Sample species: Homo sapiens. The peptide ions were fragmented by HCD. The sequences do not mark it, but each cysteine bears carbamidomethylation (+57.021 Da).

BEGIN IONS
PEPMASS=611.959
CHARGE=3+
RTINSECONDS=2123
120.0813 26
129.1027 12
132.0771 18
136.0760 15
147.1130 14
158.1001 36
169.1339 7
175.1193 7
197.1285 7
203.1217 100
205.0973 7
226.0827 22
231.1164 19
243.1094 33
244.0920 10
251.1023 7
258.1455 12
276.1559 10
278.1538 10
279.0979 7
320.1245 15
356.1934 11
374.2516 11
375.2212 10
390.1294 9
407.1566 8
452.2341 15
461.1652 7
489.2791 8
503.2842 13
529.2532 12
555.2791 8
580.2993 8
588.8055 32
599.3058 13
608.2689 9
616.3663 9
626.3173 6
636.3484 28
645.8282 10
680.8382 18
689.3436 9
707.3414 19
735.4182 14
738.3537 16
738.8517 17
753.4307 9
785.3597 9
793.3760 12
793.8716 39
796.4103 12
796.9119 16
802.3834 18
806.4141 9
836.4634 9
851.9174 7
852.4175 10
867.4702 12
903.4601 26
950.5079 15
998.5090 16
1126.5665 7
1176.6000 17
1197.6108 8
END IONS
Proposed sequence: MVQDYAQMNHIQVEK
How sure: near certain, 99%
PTMs: none
Chemical formula: C78H124N22O25S2
Organism: Homo sapiens
Observed mass: 1832.855 Da
Order not fixed by the main ion series: none
Peak annotations: {"129.1027": "y1-H2O", "136.0760": "Imm-Y", "147.1130": "y1", "203.1217": "a2", "231.1164": "b2", "244.0920": "QD internal", "251.1023": "DY-CO internal", "258.1455": "y2-H2O", "276.1559": "y2", "279.0979": "DY internal", "375.2212": "y3", "407.1566": "QDY internal", "503.2842": "y4", "555.2791": "y9-NH3²⁺", "599.3058": "y10²⁺", "616.3663": "y5", "680.8382": "y11²⁺", "735.4182": "y6-H2O", "738.3537": "y12²⁺", "738.8517": "y12²⁺ iso1", "753.4307": "y6", "793.3760": "y13-H2O²⁺", "793.8716": "y13-NH3²⁺", "802.3834": "y13²⁺", "851.9174": "y14²⁺", "852.4175": "y14²⁺ iso1", "867.4702": "y7", "998.5090": "y8", "1126.5665": "y9", "1197.6108": "y10"}